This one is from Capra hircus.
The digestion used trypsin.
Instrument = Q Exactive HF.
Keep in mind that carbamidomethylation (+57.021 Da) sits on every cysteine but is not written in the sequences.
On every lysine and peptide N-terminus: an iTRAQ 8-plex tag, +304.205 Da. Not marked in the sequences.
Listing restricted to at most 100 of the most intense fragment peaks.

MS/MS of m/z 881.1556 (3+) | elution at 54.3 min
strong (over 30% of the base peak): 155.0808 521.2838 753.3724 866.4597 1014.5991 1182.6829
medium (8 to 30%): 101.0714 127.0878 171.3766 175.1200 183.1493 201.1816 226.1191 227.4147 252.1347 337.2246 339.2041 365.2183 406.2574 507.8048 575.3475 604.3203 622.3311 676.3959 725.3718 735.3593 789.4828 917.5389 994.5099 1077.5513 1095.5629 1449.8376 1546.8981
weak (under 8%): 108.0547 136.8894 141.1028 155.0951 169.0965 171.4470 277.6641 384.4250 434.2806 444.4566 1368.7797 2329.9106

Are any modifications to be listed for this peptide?
Modifications to report: none.

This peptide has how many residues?
22 residues.

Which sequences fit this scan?
TDTMIQTPGPLPAPQLTSTVLR (confident, 99%)

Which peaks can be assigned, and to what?
* 101.0714 = imm. Q
* 127.0878 = internal-PG-28
* 141.1028 = internal-PA-28
* 155.0808 = internal-PG
* 169.0965 = internal-PA
* 175.1200 = y1
* 226.1191 = internal-PQ
* 252.1347 = internal-PGP
* 339.2041 = internal-PQL
* 365.2183 = internal-PGPL
* 406.2574 = b1
* 507.8048 = y9^2
* 521.2838 = b2
* 575.3475 = y5
* 604.3203 = b3-18
* 622.3311 = b3
* 676.3959 = y6
* 735.3593 = b4-18
* 753.3724 = b4
* 789.4828 = y7
* 866.4597 = b5
* 917.5389 = y8
* 994.5099 = b6
* 1014.5991 = y9
* 1077.5513 = b7-18
* 1095.5629 = b7
* 1182.6829 = y11
* 1449.8376 = y14
* 1546.8981 = y15

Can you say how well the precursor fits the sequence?
The error is -0.5 ppm relative to the theoretical m/z of 881.1561.